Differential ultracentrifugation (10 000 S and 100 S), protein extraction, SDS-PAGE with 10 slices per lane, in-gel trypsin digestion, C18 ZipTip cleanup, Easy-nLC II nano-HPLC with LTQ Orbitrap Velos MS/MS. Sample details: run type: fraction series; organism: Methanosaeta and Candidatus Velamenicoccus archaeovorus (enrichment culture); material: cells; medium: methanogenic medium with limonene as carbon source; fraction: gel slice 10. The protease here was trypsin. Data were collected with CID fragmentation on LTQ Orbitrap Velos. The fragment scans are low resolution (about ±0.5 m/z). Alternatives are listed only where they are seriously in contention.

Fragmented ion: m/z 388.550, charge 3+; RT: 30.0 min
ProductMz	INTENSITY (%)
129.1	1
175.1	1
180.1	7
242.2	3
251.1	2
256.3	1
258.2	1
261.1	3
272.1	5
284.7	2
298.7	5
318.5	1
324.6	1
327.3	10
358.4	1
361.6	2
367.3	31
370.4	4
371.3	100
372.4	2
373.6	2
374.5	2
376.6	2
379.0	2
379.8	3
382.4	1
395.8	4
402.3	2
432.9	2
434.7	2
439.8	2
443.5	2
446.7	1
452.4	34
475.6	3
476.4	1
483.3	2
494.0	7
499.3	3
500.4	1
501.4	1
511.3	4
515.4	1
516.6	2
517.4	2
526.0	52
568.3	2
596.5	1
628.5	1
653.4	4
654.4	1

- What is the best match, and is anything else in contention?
  IM[+15.9949]IHGPNLPR
Estimated confidence: near certain
Next best: none

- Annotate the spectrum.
  y9(2+)	526.0
y8(2+)	452.4
y3-H2O	367.3
y6(2+)	327.3
y2	272.1
y5(2+)	298.7
b4	511.3
y7(2+)	395.8
y6	653.4
y4	499.3
b2	261.1
y6 isotope	654.4
y4 isotope	500.4

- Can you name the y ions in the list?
  y2, y4, y5, y6, y7, y8 and y9.

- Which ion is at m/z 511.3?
  Peak m/z 511.3 -> b4: the first 4 residues (IMIH), charge 1+.

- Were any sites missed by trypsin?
  It has none.

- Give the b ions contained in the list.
  b2 and b4.